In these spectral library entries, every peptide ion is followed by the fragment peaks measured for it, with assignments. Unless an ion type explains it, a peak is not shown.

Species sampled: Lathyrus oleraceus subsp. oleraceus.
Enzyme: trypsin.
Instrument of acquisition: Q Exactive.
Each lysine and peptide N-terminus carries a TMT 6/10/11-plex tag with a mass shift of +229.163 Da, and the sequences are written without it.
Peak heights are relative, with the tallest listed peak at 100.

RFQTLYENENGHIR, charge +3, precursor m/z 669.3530
110.07[88] [immonium H] 120.08[100] [immonium F] 136.08[36] [immonium Y] 158.09[20] [y1-17] 167.09[16] [internal GH-28]
175.12[97] [y1] 195.09[10] [internal GH] 226.08[11] [internal EN-18] 230.17[63] [tag ion] 244.09[15] [internal EN]
271.18[11] [y2-17] 288.20[27] [y2] 381.73[21] [b4^2] 408.24[15] [y3-17] 438.17[14] [internal ENGH]
438.27[20] [b5^2] 465.26[11] [y4-17] 482.28[25] [y4] 516.31[13] [b2-17] 533.34[28] [b2]
584.32[19] [b7^2] 596.33[59] [y5] 633.40[10] [a3] 644.37[31] [b3-17] 725.37[13] [y6]
745.42[41] [b4-17] 762.45[19] [b4] 762.89[22] [b10^2] 839.41[37] [y7] 847.53[47] [a5]
875.54[16] [b5] 968.46[19] [y8] 1131.52[21] [y9]
Reliability: 99%

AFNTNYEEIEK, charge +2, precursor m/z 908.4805
120.08[3] [immonium F] 136.08[10] [immonium Y] 230.17[100] [tag ion] 273.21[19] [a1] 301.21[34] [b1]
376.28[28] [y1] 420.28[9] [a2] 448.28[16] [b2] 505.32[14] [y2] 562.32[14] [b3]
618.40[11] [y3] 635.37[5] [a4] 663.37[6] [b4] 747.44[4] [y4] 760.38[3] [b5-17]
777.41[18] [b5] 876.49[6] [y5] 940.47[7] [b6] 1039.55[5] [y6] 1041.52[3] [a7]
1069.51[5] [b7] 1170.55[3] [a8] 1171.57[4] [a8 isotope] 1198.56[12] [b8] 1815.96[13] [p]
Reliability: 99%

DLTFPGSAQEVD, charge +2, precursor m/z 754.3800
120.08[7] [immonium F] 134.04[6] [y1] 155.08[9] [internal PG] 159.08[4] [internal SA] 200.10[8] [internal AQ]
224.10[21] [internal PGS-18] 230.11[3] [internal QE-28] 230.17[11] [tag ion] 233.11[4] [y2] 240.10[7] [internal QE-18]
242.11[11] [internal PGS] 258.11[12] [internal QE] 313.15[6] [internal PGSA] 345.20[28] [b1] 430.29[10] [a2]
441.21[9] [internal PGSAQ] 458.28[25] [b2] 531.33[10] [a3] 541.32[24] [b3-18] 559.33[70] [b3]
570.25[4] [internal PGSAQE] 678.40[32] [a4] 688.39[25] [b4-18] 706.40[100] [b4] 860.47[17] [b6]
919.51[8] [a7] 929.49[19] [b7-18] 947.50[16] [b7] 990.54[3] [a8] 1000.53[4] [b8-18]
1018.54[7] [b8]
Reliability: 99%

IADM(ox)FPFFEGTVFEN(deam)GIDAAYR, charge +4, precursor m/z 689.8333
120.08[100] [immonium F] 136.08[7] [immonium Y] 158.09[4] [y1-17] 159.08[3] [internal GT] 175.12[14] [y1]
187.07[5] [internal AD] 217.13[23] [internal FP-28] 230.17[10] [tag ion] 245.13[14] [internal FP] 249.12[11] [internal FE-28]
258.11[4] [internal DAA] 277.12[14] [internal FE] 286.14[3] [internal N(deam)GI] 315.26[7] [a1] 321.16[8] [y2-17]
334.14[4] [internal FEG] 338.18[4] [y2] 343.25[8] [b1] 392.20[7] [y3-17] 409.22[5] [y3]
414.29[7] [b2] 480.26[39] [y4] 521.24[3] [internal PFFE] 529.32[52] [b3] 595.28[24] [y5]
612.36[19] [b4-64] 676.35[48] [b4] 708.37[4] [y6] 759.42[12] [b5-64] 765.39[26] [y7]
795.43[13] [a5] 823.42[58] [b5] 863.39[5] [y8-17] 880.42[26] [y8] 920.48[8] [b6]
991.45[4] [y9-18] 1003.55[4] [b7-64] 1009.46[10] [y9] 1039.54[6] [a7] 1067.54[15] [b7]
1156.53[4] [y10]
Reliability: 99%